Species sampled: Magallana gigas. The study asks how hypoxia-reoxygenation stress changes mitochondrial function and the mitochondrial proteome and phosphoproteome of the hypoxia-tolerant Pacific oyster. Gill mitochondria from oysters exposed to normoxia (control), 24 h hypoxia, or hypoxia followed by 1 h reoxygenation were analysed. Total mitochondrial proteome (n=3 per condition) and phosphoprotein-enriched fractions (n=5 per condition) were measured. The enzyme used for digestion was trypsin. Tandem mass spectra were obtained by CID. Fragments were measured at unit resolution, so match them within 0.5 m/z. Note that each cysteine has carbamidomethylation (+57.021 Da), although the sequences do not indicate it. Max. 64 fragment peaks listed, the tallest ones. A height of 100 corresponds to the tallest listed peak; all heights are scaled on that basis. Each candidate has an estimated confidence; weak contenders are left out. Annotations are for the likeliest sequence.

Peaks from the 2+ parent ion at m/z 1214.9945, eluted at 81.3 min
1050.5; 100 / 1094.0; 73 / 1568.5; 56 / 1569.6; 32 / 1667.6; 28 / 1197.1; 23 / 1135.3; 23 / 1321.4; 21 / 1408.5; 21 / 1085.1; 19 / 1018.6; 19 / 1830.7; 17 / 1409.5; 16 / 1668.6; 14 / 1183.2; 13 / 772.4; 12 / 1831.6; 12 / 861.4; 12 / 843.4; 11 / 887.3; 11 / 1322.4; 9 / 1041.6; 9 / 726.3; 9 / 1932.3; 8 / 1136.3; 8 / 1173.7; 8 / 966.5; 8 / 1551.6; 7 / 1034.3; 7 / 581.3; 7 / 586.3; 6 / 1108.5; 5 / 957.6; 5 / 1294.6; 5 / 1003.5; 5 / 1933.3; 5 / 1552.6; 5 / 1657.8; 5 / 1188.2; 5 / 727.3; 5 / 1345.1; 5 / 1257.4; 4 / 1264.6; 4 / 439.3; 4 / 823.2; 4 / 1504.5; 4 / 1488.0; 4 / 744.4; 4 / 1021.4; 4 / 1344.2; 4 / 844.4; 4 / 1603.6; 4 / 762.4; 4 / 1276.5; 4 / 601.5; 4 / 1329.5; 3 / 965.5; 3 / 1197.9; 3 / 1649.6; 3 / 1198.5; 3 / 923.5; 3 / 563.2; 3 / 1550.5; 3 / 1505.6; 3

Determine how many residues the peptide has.
Length: 21 residues.

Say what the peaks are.
y3	439.3
y4	586.3
y6	772.4
y7	887.3
y8	1034.3
y9	1135.3
y10	1264.6
y11	1321.4
y12	1408.5
y13	1568.5
y14	1667.6
y15	1830.7
y16++	966.5
y18++	1050.5
y19++	1094.0
b7	762.4
b8	861.4
b9	1021.4
b10	1108.5
b12	1294.6
b15	1657.8
y13-H2O	1550.5
y13-NH3	1551.6
y14-H2O	1649.6
y18-H2O++	1041.6
y19-H2O++	1085.1
b6-H2O	581.3
b7-H2O	744.4
b8-H2O	843.4
b9-H2O	1003.5
b12-H2O	1276.5
y9 isotope	1136.3
y11 isotope	1322.4
y12 isotope	1409.5
y13-NH3 isotope	1552.6
y13 isotope	1569.6
y14 isotope	1668.6
y15 isotope	1831.6

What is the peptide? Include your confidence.
- EISPATYVCSGETM[Oxidation]DGEM[Oxidation]YEK, 0.99

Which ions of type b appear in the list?
b7, b8, b9, b10, b12 and b15.

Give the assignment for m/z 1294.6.
Identity of m/z 1294.6: b12 - the first 12 residues (EISPATYVCSGE), charge 1+.

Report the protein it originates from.
Complement component 1 Q subcomponent-binding protein, mitochondrial (CGI_10004885, K1PX73), residues 230 to 250; it is shared, with other genes numbering 3.

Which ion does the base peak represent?
The peak at m/z 1050.5 comes from y18++, that is, the last 18 residues (PATYVCSGETMDGEMYEK), charge 2+.